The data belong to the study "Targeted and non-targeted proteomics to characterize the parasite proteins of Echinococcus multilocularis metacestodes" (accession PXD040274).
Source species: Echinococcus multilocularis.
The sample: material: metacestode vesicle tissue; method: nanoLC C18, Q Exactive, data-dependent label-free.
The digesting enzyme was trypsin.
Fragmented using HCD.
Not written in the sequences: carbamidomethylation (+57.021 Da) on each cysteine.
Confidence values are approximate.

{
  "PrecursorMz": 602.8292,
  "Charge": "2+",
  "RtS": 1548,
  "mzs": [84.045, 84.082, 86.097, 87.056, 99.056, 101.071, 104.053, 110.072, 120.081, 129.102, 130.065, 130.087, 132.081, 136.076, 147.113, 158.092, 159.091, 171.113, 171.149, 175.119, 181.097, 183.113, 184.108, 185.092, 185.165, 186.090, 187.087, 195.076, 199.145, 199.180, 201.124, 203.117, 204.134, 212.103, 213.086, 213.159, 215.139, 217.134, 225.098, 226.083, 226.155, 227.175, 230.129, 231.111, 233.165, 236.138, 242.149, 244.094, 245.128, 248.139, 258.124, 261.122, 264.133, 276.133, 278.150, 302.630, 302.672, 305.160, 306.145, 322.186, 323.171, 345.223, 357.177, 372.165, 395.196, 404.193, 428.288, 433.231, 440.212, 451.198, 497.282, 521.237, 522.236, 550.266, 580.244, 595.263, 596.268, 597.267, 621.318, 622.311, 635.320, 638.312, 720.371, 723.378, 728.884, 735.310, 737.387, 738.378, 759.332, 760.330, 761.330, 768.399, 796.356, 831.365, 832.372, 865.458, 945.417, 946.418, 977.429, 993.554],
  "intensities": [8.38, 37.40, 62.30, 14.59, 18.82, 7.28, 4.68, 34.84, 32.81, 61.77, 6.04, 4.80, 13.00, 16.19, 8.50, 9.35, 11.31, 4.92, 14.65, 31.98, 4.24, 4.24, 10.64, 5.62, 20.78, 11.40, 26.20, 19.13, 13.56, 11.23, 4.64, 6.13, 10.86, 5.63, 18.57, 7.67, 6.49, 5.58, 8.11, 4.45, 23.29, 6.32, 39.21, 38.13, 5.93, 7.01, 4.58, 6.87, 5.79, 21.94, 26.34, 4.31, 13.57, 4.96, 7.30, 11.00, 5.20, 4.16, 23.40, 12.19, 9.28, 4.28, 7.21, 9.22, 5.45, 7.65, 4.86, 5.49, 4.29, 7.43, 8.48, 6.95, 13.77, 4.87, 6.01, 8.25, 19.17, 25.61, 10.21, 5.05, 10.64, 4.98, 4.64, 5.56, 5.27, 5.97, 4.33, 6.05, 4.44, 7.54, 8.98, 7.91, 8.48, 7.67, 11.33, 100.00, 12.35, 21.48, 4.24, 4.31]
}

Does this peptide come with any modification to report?
No, nothing to report.

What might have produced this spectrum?
NPKPFFEVAR
Chance of being right: 0.99

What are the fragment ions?
mz,ion
175.119,y1 +R
345.223,y3 +VA
768.399,y6 +FFE
865.458,y7 +P
433.231,y7++
993.554,y8 +K
497.282,y8++
212.103,b2 +NP
158.092,y1-NH3
195.076,b2-NH3
322.186,b3-H2O
323.171,b3-NH3
87.056,a1
184.108,a2
521.237,int. PFFE
84.045,imm E-H2O
84.082,imm K-NH3
120.081,imm F

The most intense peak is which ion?
It is y7 at m/z 865.458: the last 7 residues (PFFEVAR), charge 1+.